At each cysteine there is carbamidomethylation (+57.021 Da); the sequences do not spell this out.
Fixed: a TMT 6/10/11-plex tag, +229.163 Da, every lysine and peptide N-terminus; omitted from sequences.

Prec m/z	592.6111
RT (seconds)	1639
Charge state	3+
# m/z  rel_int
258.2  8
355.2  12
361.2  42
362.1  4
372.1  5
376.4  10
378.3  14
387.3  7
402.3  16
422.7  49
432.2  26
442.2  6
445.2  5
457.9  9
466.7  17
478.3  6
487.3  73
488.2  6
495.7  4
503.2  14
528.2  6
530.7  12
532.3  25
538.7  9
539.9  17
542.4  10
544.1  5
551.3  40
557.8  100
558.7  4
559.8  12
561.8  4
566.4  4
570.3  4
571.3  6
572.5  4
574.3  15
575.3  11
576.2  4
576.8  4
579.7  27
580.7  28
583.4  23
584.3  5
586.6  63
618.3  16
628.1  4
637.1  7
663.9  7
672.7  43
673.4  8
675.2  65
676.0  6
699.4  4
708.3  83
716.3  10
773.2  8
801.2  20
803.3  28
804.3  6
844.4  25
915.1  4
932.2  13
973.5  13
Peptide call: AACPSGAEQGDAAGER, 0.99
Modified residues: only the fixed ones
Calculated mass: 1774.8107 Da
Mass error: +0.4 ppm
Matched intensity: 68%
Backbone bonds with an ion: 13 of 15
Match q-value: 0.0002
Source protein: Neuronal pentraxin receptor (Nptxr, Q99J85)
Location: 100-115
Taxon: Mus musculus
Measured neutral mass: 1774.811 Da
Residues the ladder does not order: A1-A2, G14-E15
Marked peaks:
y3 361.2
y3 13C 362.1
b2 372.1
y8 2+ 402.3
b7 2+ 422.7
y4 432.2
y9 2+ 466.7
b8-H2O 2+ 478.3
b8 2+ 487.3
y5 503.2
y11 2+ 530.7
b3 532.3
b9-H2O 2+ 542.4
b9 2+ 551.3
y12 2+ 574.3
b10 2+ 579.7
precursor-H2O 3+ 586.6
y6 618.3
b11 2+ 637.1
b12 2+ 672.7
y7 675.2
y7 13C 676.0
b13 2+ 708.3
b5 716.3
b6 773.2
b15 2+ 801.2
y8 803.3
y8 13C 804.3
b7 844.4
b8 973.5

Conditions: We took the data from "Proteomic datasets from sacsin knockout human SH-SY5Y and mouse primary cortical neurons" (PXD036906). The sample under study is from Mus musculus. Digestion was done with trypsin. Tandem mass spectra were obtained by CID. Low-resolution MS/MS; allow 0.5 m/z on fragment masses.